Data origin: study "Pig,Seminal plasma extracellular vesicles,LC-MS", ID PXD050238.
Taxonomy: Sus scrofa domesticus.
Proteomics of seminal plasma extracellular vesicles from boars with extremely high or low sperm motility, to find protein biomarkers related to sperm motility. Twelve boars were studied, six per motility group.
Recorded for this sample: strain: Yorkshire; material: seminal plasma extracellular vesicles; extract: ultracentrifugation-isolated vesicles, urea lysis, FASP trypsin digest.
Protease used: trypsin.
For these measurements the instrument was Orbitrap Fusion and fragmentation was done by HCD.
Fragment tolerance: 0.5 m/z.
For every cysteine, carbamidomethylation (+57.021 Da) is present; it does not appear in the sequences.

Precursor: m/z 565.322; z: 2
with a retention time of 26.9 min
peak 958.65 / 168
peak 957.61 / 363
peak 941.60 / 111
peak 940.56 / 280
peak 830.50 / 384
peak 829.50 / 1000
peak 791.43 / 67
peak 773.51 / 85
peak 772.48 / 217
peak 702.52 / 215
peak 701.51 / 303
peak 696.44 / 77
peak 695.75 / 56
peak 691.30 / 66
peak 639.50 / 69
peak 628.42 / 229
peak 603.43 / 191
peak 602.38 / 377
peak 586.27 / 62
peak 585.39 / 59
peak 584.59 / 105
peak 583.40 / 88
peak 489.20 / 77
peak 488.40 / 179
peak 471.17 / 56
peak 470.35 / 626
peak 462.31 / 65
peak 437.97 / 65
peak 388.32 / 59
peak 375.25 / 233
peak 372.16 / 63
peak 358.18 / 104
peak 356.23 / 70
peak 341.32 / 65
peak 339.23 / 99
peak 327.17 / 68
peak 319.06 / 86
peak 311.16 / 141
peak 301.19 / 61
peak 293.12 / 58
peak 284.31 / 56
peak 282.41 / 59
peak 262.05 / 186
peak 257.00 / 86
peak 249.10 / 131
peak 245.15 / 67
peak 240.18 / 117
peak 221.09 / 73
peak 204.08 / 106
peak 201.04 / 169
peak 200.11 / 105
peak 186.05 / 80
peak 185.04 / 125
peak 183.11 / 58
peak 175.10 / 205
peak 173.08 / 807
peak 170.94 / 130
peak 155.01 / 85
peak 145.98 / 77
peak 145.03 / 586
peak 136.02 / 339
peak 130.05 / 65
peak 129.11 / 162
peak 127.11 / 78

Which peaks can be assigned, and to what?
a2 145.03 | b2-18 155.01 | b2 173.08 | y1 175.10 | y2-17 245.15 | y2 262.05 | b3 301.19 | b4 358.18 | y3 375.25 | y4-18 or y9-18(2+) 470.35 | y4 488.40 | y4+i 489.20 | y5 602.38 | y5+i 603.43 | y6 701.51 | y7 772.48 | y7+i 773.51 | y8 829.50 | y8+i 830.50 | y9-17 940.56 | y9-17+i 941.60 | y9 957.61 | y9+i 958.65

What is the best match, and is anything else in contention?
TAQGAVNLISR (0.99)

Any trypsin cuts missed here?
No missed sites.

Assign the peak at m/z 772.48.
m/z 772.48 is identified as y7, representing the last 7 residues (AVNLISR), charge 1+.

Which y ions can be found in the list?
y1, y2, y3, y4, y5, y6, y7, y8 and y9.

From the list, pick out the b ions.
b2, b3 and b4.